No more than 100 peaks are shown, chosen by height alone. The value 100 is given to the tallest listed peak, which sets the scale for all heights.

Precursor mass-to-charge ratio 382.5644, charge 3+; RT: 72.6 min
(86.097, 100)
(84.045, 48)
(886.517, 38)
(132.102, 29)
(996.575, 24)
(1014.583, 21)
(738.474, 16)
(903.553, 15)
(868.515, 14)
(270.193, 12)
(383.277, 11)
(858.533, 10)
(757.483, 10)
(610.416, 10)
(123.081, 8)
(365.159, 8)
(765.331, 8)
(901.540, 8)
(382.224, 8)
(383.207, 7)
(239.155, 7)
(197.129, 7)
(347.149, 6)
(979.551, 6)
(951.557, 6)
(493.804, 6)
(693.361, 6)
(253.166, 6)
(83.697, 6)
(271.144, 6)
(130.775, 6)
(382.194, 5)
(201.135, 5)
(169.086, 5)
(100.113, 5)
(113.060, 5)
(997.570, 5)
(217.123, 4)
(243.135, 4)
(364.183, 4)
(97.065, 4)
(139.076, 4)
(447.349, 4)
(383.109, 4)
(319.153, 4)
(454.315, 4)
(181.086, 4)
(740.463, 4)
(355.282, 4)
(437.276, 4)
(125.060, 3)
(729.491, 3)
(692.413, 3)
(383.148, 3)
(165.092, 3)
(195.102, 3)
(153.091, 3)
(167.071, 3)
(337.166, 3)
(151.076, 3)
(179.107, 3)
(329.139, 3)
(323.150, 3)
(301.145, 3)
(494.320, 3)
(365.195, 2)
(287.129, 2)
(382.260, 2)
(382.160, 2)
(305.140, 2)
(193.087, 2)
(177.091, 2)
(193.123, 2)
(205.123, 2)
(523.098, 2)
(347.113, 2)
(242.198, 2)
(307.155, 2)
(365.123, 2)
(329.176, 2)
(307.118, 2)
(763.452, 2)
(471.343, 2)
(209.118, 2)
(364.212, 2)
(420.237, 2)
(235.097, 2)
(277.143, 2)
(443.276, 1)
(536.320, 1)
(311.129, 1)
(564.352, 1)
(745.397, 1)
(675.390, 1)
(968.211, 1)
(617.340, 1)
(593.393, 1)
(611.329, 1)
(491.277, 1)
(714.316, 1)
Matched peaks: y1+ +L (132.102) | b2+ +LR (270.193) | b4+ +LA (454.315) | b5+ +R (610.416) | b6+ +F (757.483) | b7+ +E (886.517) | b8+ +Q (1014.583) | y2-NH3+ (243.135) | y6-H2O+ (745.397) | b2-NH3+ (253.166) | b5-NH3+ (593.393) | b6-NH3+ (740.463) | b7-H2O+ (868.515) | b8-H2O+ (996.575) | a2+ (242.198) | a3+ (355.282) | a6+ (729.491) | a7+ (858.533) | immonium E-H2O (84.045) | immonium L/I (86.097) | b8-H2O+ isotope (997.570)
Best candidate: LRLARFEQL, 0.99
Formula: C52H88N16O13
Explained intensity: 53%
Backbone bonds with an ion: 6 of 8
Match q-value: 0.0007
Protein match: Pre-mRNA-splicing factor SYF1 (XAB2, Q9HCS7)
Precursor neutral mass: 1144.671 Da

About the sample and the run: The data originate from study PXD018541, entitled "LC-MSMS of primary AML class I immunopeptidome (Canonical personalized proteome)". This one is from Homo sapiens. Sample details: material: leukemic blasts; clinical group: acute myeloid leukemia; extract: MHC class I peptides. The analysis was done without digesting the sample with a protease. The instrument used was Q Exactive HF.